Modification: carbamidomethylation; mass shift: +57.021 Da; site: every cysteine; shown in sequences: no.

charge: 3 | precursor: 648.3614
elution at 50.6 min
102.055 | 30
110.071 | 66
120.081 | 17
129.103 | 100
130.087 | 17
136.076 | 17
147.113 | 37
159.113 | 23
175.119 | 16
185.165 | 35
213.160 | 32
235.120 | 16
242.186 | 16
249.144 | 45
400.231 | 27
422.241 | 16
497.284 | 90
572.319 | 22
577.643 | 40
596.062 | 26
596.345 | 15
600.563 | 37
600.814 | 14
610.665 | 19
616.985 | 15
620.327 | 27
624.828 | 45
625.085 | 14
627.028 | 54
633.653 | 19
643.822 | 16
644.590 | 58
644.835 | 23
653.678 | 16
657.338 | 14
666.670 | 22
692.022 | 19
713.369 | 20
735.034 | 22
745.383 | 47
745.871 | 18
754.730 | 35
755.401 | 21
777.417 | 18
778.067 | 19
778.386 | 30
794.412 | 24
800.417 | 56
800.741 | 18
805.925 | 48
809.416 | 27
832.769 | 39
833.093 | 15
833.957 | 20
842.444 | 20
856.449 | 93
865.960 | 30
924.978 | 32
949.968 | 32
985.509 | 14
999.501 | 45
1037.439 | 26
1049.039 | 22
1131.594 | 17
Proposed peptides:
  LVIKM[Oxidation]EESRPGAVADALK: 0.90
Error: +3.4 ppm
Explained intensity: 30%
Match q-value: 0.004
Precursor neutral mass: 1942.062 Da
Residues whose order the peaks leave open: K4-A16
Labelled peaks:
* 102.055 = imm. E
* 129.103 = y(1)-H2O
* 130.087 = y(1)-NH3
* 147.113 = y(1)
* 185.165 = a(2)
* 213.160 = b(2)
* 242.186 = y(2)-H2O
* 577.643 = y(16)^3+
* 610.665 = y(17)^3+
* 620.327 = b(11)-NH3^2+
* 627.028 = precursor-CH4SO^3+
* 777.417 = y(15)-CH4SO^2+
* 800.417 = y(15)-H2O^2+
* 809.416 = y(15)^2+
* 833.957 = y(16)-CH4SO^2+
* 842.444 = b(16)^2+
* 865.960 = y(16)^2+

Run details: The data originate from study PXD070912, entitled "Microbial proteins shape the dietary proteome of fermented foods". Sample conditions: material: tempeh; extract: SDS lysate, S-Trap tryptic peptides. Proteins were cut into peptides with trypsin. Which instrument and fragmentation? Orbitrap Exploris 480 and HCD.